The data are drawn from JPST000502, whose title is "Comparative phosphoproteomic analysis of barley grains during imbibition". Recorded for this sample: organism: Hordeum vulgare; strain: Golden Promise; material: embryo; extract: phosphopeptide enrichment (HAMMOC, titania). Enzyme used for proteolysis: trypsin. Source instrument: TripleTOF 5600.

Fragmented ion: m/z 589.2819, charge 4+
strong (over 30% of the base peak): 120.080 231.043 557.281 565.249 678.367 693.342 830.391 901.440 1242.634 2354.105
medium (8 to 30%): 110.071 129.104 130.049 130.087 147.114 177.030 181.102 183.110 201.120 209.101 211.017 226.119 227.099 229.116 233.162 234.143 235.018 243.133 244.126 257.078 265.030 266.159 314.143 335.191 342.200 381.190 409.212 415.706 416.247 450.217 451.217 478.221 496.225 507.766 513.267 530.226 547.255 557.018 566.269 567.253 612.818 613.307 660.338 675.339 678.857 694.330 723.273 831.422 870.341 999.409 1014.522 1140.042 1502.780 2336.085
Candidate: KDSLC[Glutathione]FIEVIAHKDDTSK 30% / other 70%
Labelled peaks:
m/z 110.071: Imm-H
m/z 120.080: Imm-F
m/z 129.104: y1-H2O
m/z 130.087: y1-NH3
m/z 147.114: y1
m/z 226.119: b2-H2O
m/z 227.099: b2-NH3
m/z 234.143: y2
m/z 243.133: internal-IE
m/z 244.126: b2
m/z 266.159: internal-HK
m/z 335.191: y3
m/z 342.200: internal-IEV
m/z 381.190: internal-HKD
m/z 415.706: y7²⁺
m/z 450.217: y4
m/z 451.217: y8²⁺
m/z 507.766: y9²⁺
m/z 565.249: y5
m/z 612.818: y11-H2O²⁺
m/z 613.307: y11-NH3²⁺
m/z 675.339: y6-H2O
m/z 678.367: y12²⁺
m/z 693.342: y6
m/z 830.391: y7
m/z 901.440: y8
m/z 999.409: b6
m/z 1014.522: y9
m/z 1242.634: y11
m/z 1502.780: y13
m/z 2354.105: precursor